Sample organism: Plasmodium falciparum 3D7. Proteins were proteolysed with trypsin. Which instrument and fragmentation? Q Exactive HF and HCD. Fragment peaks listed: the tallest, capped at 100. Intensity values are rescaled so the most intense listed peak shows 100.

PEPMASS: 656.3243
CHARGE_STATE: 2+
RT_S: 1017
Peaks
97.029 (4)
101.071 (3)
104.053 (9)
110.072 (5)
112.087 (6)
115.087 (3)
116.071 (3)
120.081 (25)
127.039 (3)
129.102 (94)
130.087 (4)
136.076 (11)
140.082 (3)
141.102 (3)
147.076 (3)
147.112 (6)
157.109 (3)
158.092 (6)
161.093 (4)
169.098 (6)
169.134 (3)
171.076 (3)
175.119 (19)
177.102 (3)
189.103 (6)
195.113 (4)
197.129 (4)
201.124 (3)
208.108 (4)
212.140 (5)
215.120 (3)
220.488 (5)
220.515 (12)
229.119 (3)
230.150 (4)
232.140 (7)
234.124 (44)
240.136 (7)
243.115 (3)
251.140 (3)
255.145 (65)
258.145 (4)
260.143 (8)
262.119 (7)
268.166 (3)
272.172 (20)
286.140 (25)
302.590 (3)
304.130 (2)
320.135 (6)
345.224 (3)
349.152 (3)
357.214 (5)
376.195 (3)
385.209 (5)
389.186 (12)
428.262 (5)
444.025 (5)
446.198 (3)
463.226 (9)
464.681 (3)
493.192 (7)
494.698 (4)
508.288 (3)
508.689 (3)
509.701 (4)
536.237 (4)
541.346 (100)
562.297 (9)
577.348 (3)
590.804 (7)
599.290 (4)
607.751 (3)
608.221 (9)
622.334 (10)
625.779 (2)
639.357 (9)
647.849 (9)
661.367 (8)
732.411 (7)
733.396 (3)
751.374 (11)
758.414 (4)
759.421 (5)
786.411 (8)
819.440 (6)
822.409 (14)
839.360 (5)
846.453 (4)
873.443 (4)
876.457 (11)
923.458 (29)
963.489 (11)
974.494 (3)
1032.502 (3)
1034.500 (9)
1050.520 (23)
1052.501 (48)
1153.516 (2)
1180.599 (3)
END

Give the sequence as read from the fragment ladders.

The precursor m/z of 656.3243 at charge 2+ translates to a neutral mass of 1310.634 Da.

y ions: C-terminus first, starting mass water plus a proton (19.018):
y1 175.119: +156.101 = R
y2 232.140: +57.021 = G
y3 345.224: +113.084 = L/I
y4 508.288: +163.064 = Y
y5 622.334: +114.046 = N
y6 751.374: +129.040 = E
y7 822.409: +71.035 = A
y8 923.458: +101.049 = T
y9 1052.501: +129.043 = E
y10 1180.599: +128.098 = K
Taking the last y ion from MH+ leaves 131.04 = M

The b series is read from the N-terminus and starts from a proton (1.007):
b2 260.143: +259.136 = a gap that may be K + M (this step gives no order)
b3 389.186: +129.043 = E

It matches MKETAENYLGR, which is 1310.629 Da by calculation. These steps cannot tell L from I.

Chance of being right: 99%
Marked peaks:
Imm-M	104.053
Imm-R-NH3	112.087
Imm-Y	136.076
y1-H2O+	157.109
y1-NH3+	158.092
y1+	175.119
y2+	232.140
b2-NH3+	243.115
b2+	260.143
y3+	345.224
y6++	376.195
b3+	389.186
y4+	508.288
y10++	590.804
y5+	622.334
y6+	751.374
y7+	822.409
y8+	923.458
y9-H2O+	1034.500
y9+	1052.501
y10+	1180.599